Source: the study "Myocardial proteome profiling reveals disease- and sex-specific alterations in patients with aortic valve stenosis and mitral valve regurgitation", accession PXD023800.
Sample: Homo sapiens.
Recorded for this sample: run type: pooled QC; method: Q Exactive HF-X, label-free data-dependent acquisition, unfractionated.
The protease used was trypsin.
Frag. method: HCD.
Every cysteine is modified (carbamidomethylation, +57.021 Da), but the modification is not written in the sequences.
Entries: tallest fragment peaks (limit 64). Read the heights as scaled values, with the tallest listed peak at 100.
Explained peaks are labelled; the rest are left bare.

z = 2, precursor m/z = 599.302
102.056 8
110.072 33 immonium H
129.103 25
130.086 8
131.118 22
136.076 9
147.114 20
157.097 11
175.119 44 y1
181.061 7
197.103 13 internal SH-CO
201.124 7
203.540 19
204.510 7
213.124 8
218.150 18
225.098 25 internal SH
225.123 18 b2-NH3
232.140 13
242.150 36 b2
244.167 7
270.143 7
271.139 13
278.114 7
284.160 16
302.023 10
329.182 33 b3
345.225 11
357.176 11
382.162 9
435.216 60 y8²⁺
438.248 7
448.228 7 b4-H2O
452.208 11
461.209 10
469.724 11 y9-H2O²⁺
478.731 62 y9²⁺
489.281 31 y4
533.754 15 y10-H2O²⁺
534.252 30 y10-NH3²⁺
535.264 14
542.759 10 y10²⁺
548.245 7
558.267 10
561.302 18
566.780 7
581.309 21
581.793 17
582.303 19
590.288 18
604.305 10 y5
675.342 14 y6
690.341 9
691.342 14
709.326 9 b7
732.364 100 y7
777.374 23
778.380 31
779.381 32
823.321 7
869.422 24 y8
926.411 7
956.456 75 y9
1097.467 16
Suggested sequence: LQSHGADTNVR
Estimated confidence: very strong
PTMs: none | Calculated monoisotopic mass: 1196.5898 Da | Matched intensity: 54% | Backbone bonds with an ion: 8 of 10 | Precursor neutral mass: 1196.589 Da | Peptide ends: one end was not made by the enzyme | Order taken from the database: T8-V10